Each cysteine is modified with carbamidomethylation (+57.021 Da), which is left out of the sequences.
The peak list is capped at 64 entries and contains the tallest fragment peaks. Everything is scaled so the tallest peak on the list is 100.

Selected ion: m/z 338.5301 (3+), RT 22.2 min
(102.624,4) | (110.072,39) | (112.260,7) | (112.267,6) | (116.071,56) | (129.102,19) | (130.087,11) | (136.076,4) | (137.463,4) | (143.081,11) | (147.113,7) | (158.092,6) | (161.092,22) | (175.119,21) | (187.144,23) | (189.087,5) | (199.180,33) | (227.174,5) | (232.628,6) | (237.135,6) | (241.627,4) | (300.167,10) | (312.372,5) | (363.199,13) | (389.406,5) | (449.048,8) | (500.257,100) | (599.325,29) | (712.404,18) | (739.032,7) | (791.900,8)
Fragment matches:
175.119 y1 +R
363.199 y3 +ST
500.257 y4 +H
599.325 y5 +V
300.167 y5(2+)
712.404 y6 +I
189.087 b2 +ST
158.092 y1-17
241.627 y4-18(2+)
161.092 a2
199.180 int. II-28
227.174 int. II
237.135 int. VH
110.072 immonium H
Top hit: STIIVHSTR
How sure: confident, 99%
PTMs: none
Calculated monoisotopic mass: 1012.5665 Da
Mass error: +1.9 ppm
Bonds covered: 6 of 8
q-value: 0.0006
Order not fixed by the main ion series: S1-T2, S7-T8

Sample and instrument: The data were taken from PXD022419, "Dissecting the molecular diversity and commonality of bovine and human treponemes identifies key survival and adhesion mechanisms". Recorded for this sample: organism: Treponema pedis; material: cell pellet. The protease used was trypsin. Instrument of acquisition: Q Exactive.